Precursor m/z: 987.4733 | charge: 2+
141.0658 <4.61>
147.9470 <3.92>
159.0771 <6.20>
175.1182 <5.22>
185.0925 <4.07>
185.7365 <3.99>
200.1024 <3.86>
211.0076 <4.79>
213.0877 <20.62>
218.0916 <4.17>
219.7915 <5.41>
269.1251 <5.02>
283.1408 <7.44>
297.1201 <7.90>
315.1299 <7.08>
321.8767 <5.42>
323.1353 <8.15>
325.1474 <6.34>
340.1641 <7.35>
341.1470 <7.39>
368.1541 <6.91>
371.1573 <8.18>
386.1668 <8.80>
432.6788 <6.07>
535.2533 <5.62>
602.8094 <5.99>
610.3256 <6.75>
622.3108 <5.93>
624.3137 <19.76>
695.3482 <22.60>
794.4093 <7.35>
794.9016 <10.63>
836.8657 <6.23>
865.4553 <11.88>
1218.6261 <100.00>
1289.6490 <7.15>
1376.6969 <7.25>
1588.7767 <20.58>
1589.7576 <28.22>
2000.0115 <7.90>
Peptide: N(deam)AGAAPDSAPGQAAVASAYQR
Estimated confidence: almost certain, 99%
Modifications: deamidation on N1; Molecular formula: C82H128N26O31; Calculated mass: 1972.9239 Da; Precursor mass error: +4.1 ppm; Backbone bonds with an ion: 10 of 20; Stretches of unproven order: N1-A4, P6-D7, P10-A13, S17-Q20
Peak identities: a2 at 159.08; y1 at 175.12; int. PD-CO at 185.09; int. QA at 200.10; int. PD at 213.09; int. PGQ at 283.14; b4-H2O at 297.12; b4 at 315.13; b5-H2O at 368.15; int. APDS at 371.16; b5 at 386.17; y5 at 624.31; y6 at 695.35; y7 at 794.41; y16++ at 794.90; y8 at 865.46; y12 at 1218.63; y13 at 1289.65; y14 at 1376.70; y16 at 1588.78

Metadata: This sample is of Homo sapiens origin. Note that fragmentation was by HCD.